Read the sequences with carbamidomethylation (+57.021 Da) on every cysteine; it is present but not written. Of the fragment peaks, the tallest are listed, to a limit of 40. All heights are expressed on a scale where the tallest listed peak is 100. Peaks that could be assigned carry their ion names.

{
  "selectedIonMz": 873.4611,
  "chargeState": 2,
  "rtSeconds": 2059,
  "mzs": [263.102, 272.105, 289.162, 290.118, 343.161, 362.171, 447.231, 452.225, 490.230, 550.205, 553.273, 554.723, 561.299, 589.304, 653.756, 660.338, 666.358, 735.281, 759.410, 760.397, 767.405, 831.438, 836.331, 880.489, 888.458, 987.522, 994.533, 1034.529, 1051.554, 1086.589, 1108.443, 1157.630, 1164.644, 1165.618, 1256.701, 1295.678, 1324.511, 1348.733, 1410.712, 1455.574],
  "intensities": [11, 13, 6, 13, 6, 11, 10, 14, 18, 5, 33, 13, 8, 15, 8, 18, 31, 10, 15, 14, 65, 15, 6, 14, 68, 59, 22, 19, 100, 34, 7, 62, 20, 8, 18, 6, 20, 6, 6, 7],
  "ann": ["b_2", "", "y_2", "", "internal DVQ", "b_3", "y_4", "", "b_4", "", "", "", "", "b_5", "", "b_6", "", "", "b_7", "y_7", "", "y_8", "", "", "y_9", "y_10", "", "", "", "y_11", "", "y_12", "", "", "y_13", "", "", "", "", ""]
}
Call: FDVQVAVVGAVVDASNR [firm]
Modifications: none | Molecular formula: C76H124N22O25 | Mass error: -1.8 ppm | Bonds covered: 11 of 16
Likely interfering peptide: MSAMENATSNATDMIGNLTLTYNR [z=3] - b_3 290.12, y_3 452.23, b_5 550.21, y_4 553.27, y_5 666.36, b_7 735.28, y_6 767.41, b_8 836.33, y_7 880.49, y_8 994.53, y_9 1051.55, b_11 1108.44, y_10 1164.64, y_11 1295.68, b_13 1324.51, y_12 1410.71

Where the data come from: The sample is from Myxococcus xanthus DK 1622. Conditions of this sample: strain: DK1622 background; material: cells. Protease: trypsin. The measurements used Orbitrap Exploris 480 as the mass spectrometer and HCD for fragmentation.